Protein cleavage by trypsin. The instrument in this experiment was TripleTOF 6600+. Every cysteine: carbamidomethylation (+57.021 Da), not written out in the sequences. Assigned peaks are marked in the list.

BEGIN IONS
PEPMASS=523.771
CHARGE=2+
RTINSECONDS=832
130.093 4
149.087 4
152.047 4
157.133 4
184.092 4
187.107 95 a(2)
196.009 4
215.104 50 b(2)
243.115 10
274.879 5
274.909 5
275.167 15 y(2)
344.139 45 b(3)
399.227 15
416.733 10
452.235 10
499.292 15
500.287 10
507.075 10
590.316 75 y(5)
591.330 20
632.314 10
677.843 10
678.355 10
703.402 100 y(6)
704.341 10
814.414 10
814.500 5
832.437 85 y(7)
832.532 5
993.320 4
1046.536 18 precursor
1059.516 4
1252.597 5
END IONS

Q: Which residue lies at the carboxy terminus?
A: K (lysine).

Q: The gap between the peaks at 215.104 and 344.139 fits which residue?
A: Taking the difference yields 129.035, in agreement with glutamate (E), residue mass 129.043.

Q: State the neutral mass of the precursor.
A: It is 1045.527 Da, since (m/z − 1.00728) × 2 gives that value.

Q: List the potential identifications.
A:
* DVEISDIQK (confidence 95%)

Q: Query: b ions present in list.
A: b2 and b3.